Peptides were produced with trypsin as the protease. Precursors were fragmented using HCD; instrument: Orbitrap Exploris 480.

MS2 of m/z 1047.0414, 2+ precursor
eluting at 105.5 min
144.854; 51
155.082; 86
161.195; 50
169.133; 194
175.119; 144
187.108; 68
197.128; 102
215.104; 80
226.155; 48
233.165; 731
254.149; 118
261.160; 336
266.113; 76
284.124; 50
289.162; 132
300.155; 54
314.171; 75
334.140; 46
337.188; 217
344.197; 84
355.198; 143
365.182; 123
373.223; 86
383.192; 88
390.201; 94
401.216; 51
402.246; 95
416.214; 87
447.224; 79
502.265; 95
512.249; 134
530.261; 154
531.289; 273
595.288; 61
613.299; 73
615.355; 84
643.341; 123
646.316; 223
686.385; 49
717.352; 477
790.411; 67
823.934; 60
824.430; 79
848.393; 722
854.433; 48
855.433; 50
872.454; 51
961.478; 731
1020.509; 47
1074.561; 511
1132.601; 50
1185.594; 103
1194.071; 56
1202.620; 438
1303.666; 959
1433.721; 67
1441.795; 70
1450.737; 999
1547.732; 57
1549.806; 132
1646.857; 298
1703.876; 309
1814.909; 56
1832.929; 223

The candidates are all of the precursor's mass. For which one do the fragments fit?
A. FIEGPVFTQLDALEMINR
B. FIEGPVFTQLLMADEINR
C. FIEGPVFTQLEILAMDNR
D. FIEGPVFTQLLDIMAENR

The answer is B. Matched ions (b and y): 19 for A, 23 for B, 18 for C and 19 for D.

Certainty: 99%
Fragment matches: 1450.737 is y12, 1303.666 is y11, 233.165 is a2, 961.478 is y8, 848.393 is y7, 1074.561 is y9, 717.352 is y6, 1202.620 is y10, 261.160 is b2, 1703.876 is y15, 1646.857 is y14, 531.289 is y4, 646.316 is y5, 1832.929 is y16, 169.133 is int. PV-28, 175.119 is y1, 1549.806 is y13, 289.162 is y2, 643.341 is b6, 254.149 is int. GPV, 1185.594 is y10-17, 197.128 is int. PV, 402.246 is y3, 390.201 is b3, 383.192 is int. EGPV, 155.082 is int. GP, 344.197 is int. PVF, 447.224 is b4, 824.430 is y14^2+ isotope, 266.113 is int. EGP-18, 1433.721 is y12-17, 790.411 is b7, 823.934 is y14^2+, 1814.909 is y16-18, 300.155 is int. IEG, 401.216 is int. GPVF, 284.124 is int. EGP, 1132.601 is b10, 686.385 is int. PVFTQL